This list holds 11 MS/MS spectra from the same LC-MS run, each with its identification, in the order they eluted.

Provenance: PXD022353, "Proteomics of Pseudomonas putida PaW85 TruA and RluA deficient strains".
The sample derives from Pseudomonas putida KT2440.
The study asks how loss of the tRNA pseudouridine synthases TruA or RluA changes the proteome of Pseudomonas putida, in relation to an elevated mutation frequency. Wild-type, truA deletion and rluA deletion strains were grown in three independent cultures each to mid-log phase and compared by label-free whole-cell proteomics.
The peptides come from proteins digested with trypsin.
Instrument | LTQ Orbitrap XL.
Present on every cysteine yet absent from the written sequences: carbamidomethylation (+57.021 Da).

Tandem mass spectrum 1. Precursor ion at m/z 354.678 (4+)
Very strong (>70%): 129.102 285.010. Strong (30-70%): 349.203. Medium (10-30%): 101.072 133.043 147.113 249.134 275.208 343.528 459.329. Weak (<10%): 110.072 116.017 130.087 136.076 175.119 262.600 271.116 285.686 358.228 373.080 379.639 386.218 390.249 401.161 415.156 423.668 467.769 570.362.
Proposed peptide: KHCDCGAQAIKK
Estimated confidence: 0.99
Peak labels: 129.102: y1-H2O, 101.072: imm Q, 133.043: imm C(cam), 249.134: b2-NH3, 275.208: y2, 459.329: y4, 147.113: y1, 379.639: b6²⁺, 358.228: y7²⁺, 110.072: imm H, 285.686: y5-NH3²⁺, 415.156: b7²⁺, 262.600: b4-NH3²⁺, 130.087: y1-NH3, 570.362: y5-NH3, 271.116: b4²⁺

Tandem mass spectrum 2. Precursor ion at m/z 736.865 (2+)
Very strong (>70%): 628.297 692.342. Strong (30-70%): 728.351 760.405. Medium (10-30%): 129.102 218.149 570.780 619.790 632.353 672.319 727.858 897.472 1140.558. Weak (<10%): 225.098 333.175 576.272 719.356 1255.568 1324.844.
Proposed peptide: YRQALQHNEDKA
Estimated confidence: 0.99
Peak labels: 692.342: b11²⁺, 628.297: b10²⁺, 760.405: b6, 728.351: precursor-NH3²⁺, 570.780: b9²⁺, 218.149: y2, 1140.558: b9, 619.790: b10-NH3²⁺, 897.472: b7, 632.353: b5, 727.858: precursor-H2O²⁺, 333.175: y3, 1255.568: b10, 576.272: y5

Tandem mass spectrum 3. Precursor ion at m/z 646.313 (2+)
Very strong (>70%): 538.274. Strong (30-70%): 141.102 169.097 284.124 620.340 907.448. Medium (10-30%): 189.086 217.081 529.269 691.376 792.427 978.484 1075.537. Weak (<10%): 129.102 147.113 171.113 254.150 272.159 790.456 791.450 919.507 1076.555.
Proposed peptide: SEPADTAPTAGFK
Estimated confidence: 0.99
Peak labels: 538.274: y11²⁺, 907.448: y9, 620.340: y6, 169.097: int(PA), 141.102: int(PA-CO), 284.124: int(PAD), 189.086: a2, 978.484: y10, 1075.537: y11, 792.427: y8, 691.376: y7, 217.081: b2, 529.269: y11-H2O²⁺, 129.102: y1-H2O, 147.113: y1

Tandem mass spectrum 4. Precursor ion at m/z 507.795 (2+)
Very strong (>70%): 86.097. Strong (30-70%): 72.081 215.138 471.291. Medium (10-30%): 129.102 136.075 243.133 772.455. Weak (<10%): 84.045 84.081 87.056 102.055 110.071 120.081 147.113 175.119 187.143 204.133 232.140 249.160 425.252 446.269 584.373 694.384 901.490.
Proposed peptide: LESTLPGLGK
Estimated confidence: 0.99
Peak labels: 86.097: imm L/I, 215.138: a2, 471.291: y5, 129.102: y1-H2O, 243.133: b2, 772.455: y8, 84.081: imm K-NH3, 102.055: imm E, 204.133: y2, 84.045: imm E-H2O, 147.113: y1, 584.373: y6, 901.490: y9

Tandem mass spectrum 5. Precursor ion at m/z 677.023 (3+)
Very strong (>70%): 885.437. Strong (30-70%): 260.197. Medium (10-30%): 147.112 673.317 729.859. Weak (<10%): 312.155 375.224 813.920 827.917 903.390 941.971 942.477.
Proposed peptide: RMVEMLNRGEELPVDLK
Estimated confidence: 0.90
Peak labels: 885.437: b15²⁺, 260.197: y2, 729.859: b12²⁺, 147.112: y1, 673.317: b11²⁺, 312.155: int(PVD), 942.477: b16²⁺ M+1, 941.971: b16²⁺, 827.917: b14²⁺, 375.224: y3

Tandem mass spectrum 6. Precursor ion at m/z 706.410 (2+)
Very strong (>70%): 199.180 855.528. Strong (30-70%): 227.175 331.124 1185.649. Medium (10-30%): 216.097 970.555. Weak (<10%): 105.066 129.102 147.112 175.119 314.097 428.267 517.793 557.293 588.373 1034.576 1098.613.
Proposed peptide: LISQDPGLSGALLK
Estimated confidence: 0.90
Peak labels: 855.528: y9, 199.180: a2, 1185.649: y12, 331.124: int(SQD), 227.175: b2, 970.555: y10, 216.097: int(SQ), 588.373: y6, 129.102: y1-H2O, 147.112: y1, 428.267: y9²⁺, 1098.613: y11, 557.293: b5

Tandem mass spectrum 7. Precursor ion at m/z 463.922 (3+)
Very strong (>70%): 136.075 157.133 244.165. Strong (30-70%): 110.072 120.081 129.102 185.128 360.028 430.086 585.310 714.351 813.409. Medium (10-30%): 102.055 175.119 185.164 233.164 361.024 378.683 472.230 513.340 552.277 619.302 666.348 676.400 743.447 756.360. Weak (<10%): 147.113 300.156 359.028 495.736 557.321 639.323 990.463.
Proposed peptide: REWLEYGVLPK
Estimated confidence: 0.99
Peak labels: 136.075: imm Y, 244.165: y2, 585.310: b4, 714.351: b5, 129.102: y1-H2O, 513.340: y5, 472.230: b3, 102.055: imm E, 676.400: y6, 557.321: a4, 147.113: y1

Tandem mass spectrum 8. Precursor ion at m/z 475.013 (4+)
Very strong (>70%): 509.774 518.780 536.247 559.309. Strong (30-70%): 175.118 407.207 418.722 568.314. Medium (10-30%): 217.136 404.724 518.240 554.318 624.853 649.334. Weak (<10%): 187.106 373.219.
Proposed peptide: VSGRGELHLSVLIETMR
Estimated confidence: 0.99
Peak labels: 509.774: b10-H2O²⁺, 518.780: b10²⁺, 536.247: y4, 559.309: b11-H2O²⁺, 418.722: b8²⁺, 407.207: y3, 175.118: y1, 568.314: b11²⁺, 518.240: y4-H2O, 624.853: b12²⁺, 649.334: y5, 187.106: b2

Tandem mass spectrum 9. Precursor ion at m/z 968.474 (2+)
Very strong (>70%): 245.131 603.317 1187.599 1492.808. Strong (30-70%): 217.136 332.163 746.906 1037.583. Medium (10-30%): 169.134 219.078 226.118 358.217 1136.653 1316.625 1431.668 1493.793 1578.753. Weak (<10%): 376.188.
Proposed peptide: IMLFDEPTSALDPEMVK
Estimated confidence: 0.90
Peak labels: 1187.599: y11, 245.131: b2, 603.317: y5, 217.136: a2, 1431.668: y13, 358.217: b3, 1578.753: y14, 376.188: int(LFD)
Probable co-eluting peptide: SMILPQMVGLTIAVHNGR (2+), giving 219.078: b2, 332.163: b3, 1037.583: y10, 1136.653: y11, 1492.808: y14

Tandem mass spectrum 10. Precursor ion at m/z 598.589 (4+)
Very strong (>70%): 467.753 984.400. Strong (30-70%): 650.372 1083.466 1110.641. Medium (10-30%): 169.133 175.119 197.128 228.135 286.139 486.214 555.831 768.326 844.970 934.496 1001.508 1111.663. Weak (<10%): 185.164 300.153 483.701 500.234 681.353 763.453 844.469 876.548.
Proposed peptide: VGAIYTVGPYLFPHLIPQLHR
Estimated confidence: 0.90
Peak labels: 650.372: y5, 1110.641: y9, 228.135: b3, 555.831: y9²⁺, 175.119: y1, 763.453: y6, 844.469: y14²⁺, 876.548: y7

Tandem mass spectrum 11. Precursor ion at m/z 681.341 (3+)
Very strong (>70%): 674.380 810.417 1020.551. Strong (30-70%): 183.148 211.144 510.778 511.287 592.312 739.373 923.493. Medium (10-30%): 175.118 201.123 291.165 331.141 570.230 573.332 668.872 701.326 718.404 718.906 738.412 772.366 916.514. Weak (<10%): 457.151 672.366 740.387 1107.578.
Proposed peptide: EQCGLLAYSPLAFGMLSGK
Estimated confidence: 0.98
Peak labels: 810.417: y8, 1020.551: y10, 739.373: y7, 592.312: y6, 183.148: int(PL-CO), 923.493: y9, 211.144: int(PL), 510.778: y10²⁺, 201.123: int(LS), 772.366: b7, 570.230: b5-H2O, 291.165: y3, 701.326: b6, 331.141: int(CGL), 1107.578: y11, 457.151: b4-H2O